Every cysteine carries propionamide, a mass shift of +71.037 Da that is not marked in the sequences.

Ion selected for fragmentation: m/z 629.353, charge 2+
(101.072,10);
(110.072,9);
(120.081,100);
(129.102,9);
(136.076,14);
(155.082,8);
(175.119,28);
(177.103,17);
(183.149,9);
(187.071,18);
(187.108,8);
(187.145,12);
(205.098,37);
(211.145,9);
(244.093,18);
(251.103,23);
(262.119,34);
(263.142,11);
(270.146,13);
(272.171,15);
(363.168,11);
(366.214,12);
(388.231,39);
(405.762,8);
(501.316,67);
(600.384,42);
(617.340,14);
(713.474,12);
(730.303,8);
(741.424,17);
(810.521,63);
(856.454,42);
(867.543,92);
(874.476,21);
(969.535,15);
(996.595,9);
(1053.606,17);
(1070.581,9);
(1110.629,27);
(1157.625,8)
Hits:
  FGGEGPLVIGGVR	99%
Elemental formula: C57H92N16O16; Theoretical neutral mass: 1256.6877 Da; Backbone bonds with an ion: 10 of 12; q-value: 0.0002; Order not shown by the fragments: G10-V12
Annotated peaks:
120.081 → immonium F
155.082 → int(GP)
175.119 → y1
177.103 → a2
183.149 → int(PL-CO)
187.071 → int(GE)
205.098 → b2
211.145 → int(PL)
244.093 → int(GGE)
262.119 → b3
388.231 → y4
405.762 → y8 2+
501.316 → y5
600.384 → y6
713.474 → y7
810.521 → y8
867.543 → y9
996.595 → y10
1053.606 → y11
1110.629 → y12

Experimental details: Digested with trypsin. Note that the instrument was Q Exactive.